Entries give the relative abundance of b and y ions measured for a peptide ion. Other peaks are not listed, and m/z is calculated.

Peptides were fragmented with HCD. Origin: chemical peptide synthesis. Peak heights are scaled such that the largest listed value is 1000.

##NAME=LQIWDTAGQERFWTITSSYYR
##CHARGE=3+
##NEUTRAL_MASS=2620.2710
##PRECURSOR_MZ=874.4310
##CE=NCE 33
#mass	Relative intensity	Annotation
175.119	220	y1
242.150	930	b2
355.234	110	b3
588.278	50	y4
675.310	70	y5
740.373	100	y11 2+
776.357	120	y6
804.894	40	y12 2+
889.441	50	y7
897.434	220	y14 2+
932.952	160	y15 2+
983.476	950	y16 2+
990.489	110	y8
1040.990	550	y17 2+
1134.029	1000	y18 2+
1176.568	60	y9
1190.572	930	y19 2+
1323.637	60	y10
//

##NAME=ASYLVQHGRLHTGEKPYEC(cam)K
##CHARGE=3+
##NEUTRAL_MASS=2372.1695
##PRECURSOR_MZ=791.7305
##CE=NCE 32
#mass	Relative intensity	Annotation
147.113	266	y1
159.076	139	b2
307.143	1000	y2
322.140	646	b3
435.224	646	b4
436.186	165	y3
534.292	152	b5
556.258	114	y9 2+
631.841	152	b11 2+
696.302	797	y5
759.380	101	y12 2+
787.891	481	y13 2+
824.397	203	y6
839.445	253	b15 2+
856.431	949	b8
920.450	671	y15 2+
969.984	848	y16 2+
1010.461	177	y8
1026.526	291	y17 2+
1034.024	279	b18 2+
1108.057	139	y18 2+
1111.509	240	y9
1125.616	165	b10
1248.568	114	y10
//

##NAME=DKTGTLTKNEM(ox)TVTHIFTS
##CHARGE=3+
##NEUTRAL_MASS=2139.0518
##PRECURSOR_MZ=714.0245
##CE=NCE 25
#mass	Relative intensity	Annotation
106.050	125	y1
207.098	375	y2
244.129	625	b2
345.177	250	b3
354.166	250	y3
705.357	375	y6
762.872	125	y13 2+
819.414	125	y14 2+
837.412	750	b15 2+
893.954	500	b16 2+
898.448	500	y16 2+
948.972	1000	y17 2+
967.488	250	b17 2+
//

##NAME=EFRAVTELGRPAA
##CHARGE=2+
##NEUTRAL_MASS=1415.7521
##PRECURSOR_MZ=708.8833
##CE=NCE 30
#mass	Relative intensity	Annotation
161.092	10	y2
258.145	260	y3
277.118	50	b2
414.246	70	y4
471.267	340	y5
580.315	10	b10 2+
584.352	260	y6
603.325	70	b5
713.394	250	y7
814.442	1000	y8
833.415	10	b7
913.510	550	y9
984.547	340	y10
1003.521	20	b9
1159.622	120	b10
//

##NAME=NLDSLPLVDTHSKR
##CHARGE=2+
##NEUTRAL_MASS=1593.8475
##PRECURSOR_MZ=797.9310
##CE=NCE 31
#mass	Relative intensity	Annotation
175.119	30	y1
228.134	220	b2
343.161	80	b3
390.246	30	y3
430.193	220	b4
526.796	240	y9 2+
527.305	90	y4
543.277	50	b5
583.338	50	y10 2+
626.854	50	y11 2+
628.353	110	y5
684.367	60	y12 2+
743.379	100	y6
842.448	70	y7
955.532	50	y8
1052.585	1000	y9
1165.669	50	y10
1252.701	60	y11
1367.728	90	y12
//

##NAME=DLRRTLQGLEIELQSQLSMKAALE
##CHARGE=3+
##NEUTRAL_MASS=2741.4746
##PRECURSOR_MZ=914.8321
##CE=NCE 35
#mass	Relative intensity	Annotation
148.060	451	y1
229.118	317	b2
261.145	634	y2
321.688	37	b5 2+
332.182	37	y3
403.219	61	y4
442.259	98	b7 2+
527.312	110	b9 2+
531.314	268	y5
541.320	37	b4
591.833	573	b10 2+
648.375	159	b11 2+
662.354	98	y6
712.896	1000	b12 2+
749.386	98	y7
755.452	98	b6
769.438	500	b13 2+
833.468	768	b14 2+
876.984	256	b15 2+
883.511	110	b7
940.532	98	b8
941.013	708	b16 2+
997.555	488	b17 2+
1041.071	671	b18 2+
1077.561	73	y10
1106.591	744	b19 2+
1170.639	293	b20 2+
1206.157	85	b21 2+
1241.676	73	b22 2+
//

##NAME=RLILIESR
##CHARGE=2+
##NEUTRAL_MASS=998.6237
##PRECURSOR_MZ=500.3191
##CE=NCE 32
#mass	Relative intensity	Annotation
175.119	190	y1
262.151	1000	y2
270.192	20	b2
383.277	50	b3
391.194	20	y3
496.361	130	b4
504.278	60	y4
609.445	180	b5
617.362	110	y5
730.446	170	y6
738.487	720	b6
825.519	90	b7
843.530	300	y7
//

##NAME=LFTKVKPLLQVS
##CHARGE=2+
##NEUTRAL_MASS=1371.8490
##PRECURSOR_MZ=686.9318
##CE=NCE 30
#mass	Relative intensity	Annotation
106.050	156	y1
205.118	433	y2
261.160	1000	b2
333.177	244	y3
362.207	300	b3
407.763	22	b7 2+
464.305	56	b8 2+
490.302	144	b4
506.332	89	y9 2+
520.847	56	b9 2+
556.856	211	y10 2+
584.876	611	b10 2+
589.371	522	b5
630.390	156	y11 2+
634.410	511	b11 2+
656.398	311	y6
717.466	111	b6
784.493	233	y7
814.519	33	b7
883.561	256	y8
927.603	200	b8
1011.656	144	y9
1040.687	355	b9
1112.704	289	y10
1168.745	189	b10
//

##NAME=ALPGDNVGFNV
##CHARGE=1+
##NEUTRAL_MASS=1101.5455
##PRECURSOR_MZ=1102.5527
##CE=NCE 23
#mass	Relative intensity	Annotation
535.287	20	y5
568.273	20	b6
649.330	50	y6
667.341	150	b7
724.362	30	b8
871.431	130	b9
918.432	1000	y9
985.474	70	b10
//

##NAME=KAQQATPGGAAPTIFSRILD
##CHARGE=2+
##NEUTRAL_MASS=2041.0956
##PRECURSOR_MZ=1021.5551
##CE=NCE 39
#mass	Relative intensity	Annotation
200.139	180	b2
328.198	290	b3
456.257	80	b4
516.314	60	y4
527.294	120	b5
603.346	130	y5
628.341	160	b6
707.888	40	y14 2+
750.414	180	y6
863.499	80	y7
910.474	40	b10
981.511	50	b11
1061.599	430	y9
1132.636	190	y10
1203.673	80	y11
1260.695	110	y12
1317.716	160	y13
1414.769	1000	y14
1515.817	70	y15
1586.854	60	y16
//

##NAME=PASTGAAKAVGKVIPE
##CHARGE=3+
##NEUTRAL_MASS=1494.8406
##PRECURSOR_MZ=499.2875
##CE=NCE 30
#mass	Relative intensity	Annotation
169.097	357	b2
245.113	48	y2
256.129	119	b3
357.177	48	b4
358.197	1000	y3
378.206	143	b9 2+
427.740	48	b10 2+
457.266	95	y4
470.795	71	y9 2+
485.235	95	b6
556.273	95	b7
569.833	214	b13 2+
570.343	262	y12 2+
620.867	71	y13 2+
642.382	214	y6
664.383	333	y14 2+
684.367	48	b8
699.901	262	y15 2+
741.451	119	y7
755.405	24	b9
812.488	119	y8
//

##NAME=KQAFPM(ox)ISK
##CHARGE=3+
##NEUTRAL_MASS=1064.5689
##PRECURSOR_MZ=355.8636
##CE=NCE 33
#mass	Relative intensity	Annotation
147.113	667	y1
234.145	1000	y2
257.161	157	b2
286.663	20	b5 2+
296.162	235	y5 2+
328.198	549	b3
347.229	334	y3
475.266	961	b4
494.264	177	y4
572.319	20	b5
591.317	216	y5
719.354	20	b6
//